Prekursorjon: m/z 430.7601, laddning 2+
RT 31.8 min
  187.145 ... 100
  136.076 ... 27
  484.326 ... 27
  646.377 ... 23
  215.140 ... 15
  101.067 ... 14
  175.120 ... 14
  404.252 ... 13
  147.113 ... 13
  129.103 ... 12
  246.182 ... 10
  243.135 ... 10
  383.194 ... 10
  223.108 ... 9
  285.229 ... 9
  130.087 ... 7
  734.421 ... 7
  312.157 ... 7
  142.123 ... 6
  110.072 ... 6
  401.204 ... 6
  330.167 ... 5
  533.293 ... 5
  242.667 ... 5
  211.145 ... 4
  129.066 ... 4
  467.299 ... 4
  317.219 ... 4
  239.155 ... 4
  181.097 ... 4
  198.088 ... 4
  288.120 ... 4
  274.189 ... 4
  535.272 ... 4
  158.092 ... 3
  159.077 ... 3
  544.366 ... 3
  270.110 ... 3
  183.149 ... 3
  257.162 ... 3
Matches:
  TILESAVK, probability 99%
Modified residues: none | Chemical formula: C38H69N9O13 | Precursor error: +4.8 ppm | Intensity explained: 57% | Order taken from the database: T1-I2
Ions assigned: y1-H2O (129.10) | y1-NH3 (130.09) | y1 (147.11) | SA internal (159.08) | a2 (187.15) | b2 (215.14) | LE internal (243.14) | y2 (246.18) | ESA-H2O internal (270.11) | ESA internal (288.12) | LES-H2O internal (312.16) | y3 (317.22) | LES internal (330.17) | LESA internal (401.20) | y4 (404.25) | y5 (533.29) | y6 (646.38)

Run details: Experimental condition: material: cell pellet. Digestion protease: trypsin. Instrument for these spectra: Q Exactive.